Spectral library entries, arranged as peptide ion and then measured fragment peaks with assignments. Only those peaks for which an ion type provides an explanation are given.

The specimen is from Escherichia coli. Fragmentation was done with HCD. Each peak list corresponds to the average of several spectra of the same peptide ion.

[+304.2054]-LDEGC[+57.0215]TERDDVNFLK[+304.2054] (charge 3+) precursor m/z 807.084
<pre>
305.2110:48 <tag ion>
418.2970:77 <b1>
451.3192:94 <y1>
533.3253:100 <b2>
564.4042:28 <y2>
662.3699:20 <b3>
748.3390:48 <b10²⁺>
854.8968:46 <b12²⁺>
879.4349:20 <b5>
924.5889:19 <y5>
928.4288:33 <b13²⁺>
943.9744:27 <y13²⁺>
984.9742:19 <b14²⁺>
1001.4837:19 <y14²⁺>
</pre>
Chance of being right: 99%

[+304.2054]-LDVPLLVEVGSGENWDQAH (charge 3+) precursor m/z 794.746
<pre>
102.0556:20 <immonium E>
110.0720:26 <immonium H>
156.0774:48 <y1>
159.0924:12 <immonium W>
227.1155:17 <y2>
305.2107:17 <tag ion>
338.1465:13 <y3-NH3>
418.2955:17 <b1>
470.2017:21 <y4>
632.3921:100 <b3>
842.5290:85 <b5>
956.3861:12 <y8>
1100.4435:22 <y10>
1183.7322:13 <b8>
</pre>
Chance of being right: 99%